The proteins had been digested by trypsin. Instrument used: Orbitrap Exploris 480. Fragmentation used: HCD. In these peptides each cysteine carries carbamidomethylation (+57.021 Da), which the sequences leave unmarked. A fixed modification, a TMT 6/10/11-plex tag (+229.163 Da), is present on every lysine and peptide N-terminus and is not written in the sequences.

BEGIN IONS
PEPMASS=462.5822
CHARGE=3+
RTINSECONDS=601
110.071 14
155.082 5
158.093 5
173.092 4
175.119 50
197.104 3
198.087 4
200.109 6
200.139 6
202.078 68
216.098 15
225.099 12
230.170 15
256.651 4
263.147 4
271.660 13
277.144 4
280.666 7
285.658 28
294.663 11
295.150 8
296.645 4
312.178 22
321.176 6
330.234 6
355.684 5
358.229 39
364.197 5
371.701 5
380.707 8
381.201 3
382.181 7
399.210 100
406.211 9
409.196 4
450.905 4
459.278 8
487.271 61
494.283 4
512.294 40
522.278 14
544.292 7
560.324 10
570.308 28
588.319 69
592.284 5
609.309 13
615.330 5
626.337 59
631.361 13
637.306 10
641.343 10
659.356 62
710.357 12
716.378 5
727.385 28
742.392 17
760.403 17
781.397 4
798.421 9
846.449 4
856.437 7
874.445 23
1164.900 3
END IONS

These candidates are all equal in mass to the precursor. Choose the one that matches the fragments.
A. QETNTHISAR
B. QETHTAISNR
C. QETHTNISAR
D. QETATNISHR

D
b and y ions with a match: 5 for A, 7 for B, 7 for C and 16 for D.

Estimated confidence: 99%
Fragment assignments: 399.21 is y3, 588.32 is b3, 659.36 is b4, 487.27 is b2, 626.34 is y5, 175.12 is y1, 512.29 is y4, 358.23 is b1, 727.39 is y6, 570.31 is b3-H2O, 874.45 is b6, 312.18 is y2, 760.40 is b5, 742.39 is b5-H2O, 230.17 is tag ion, 216.10 is int. TN, 110.07 is imm(H), 609.31 is y5-NH3, 631.36 is a4, 225.10 is int. SH, 710.36 is y6-NH3, 641.34 is b4-H2O, 560.32 is a3, 798.42 is y7, 459.28 is a2, 295.15 is y2-NH3, 382.18 is y3-NH3, 856.44 is b6-H2O, 200.11 is y3²⁺, 330.23 is a1, 364.20 is y6²⁺, 155.08 is int. TA-H2O, 355.68 is y6-NH3²⁺, 158.09 is y1-NH3, 846.45 is a6, 494.28 is y4-H2O, 198.09 is int. TN-H2O, 781.40 is y7-NH3, 173.09 is int. TA, 256.65 is y4²⁺, 381.20 is y3-H2O, 197.10 is int. SH-CO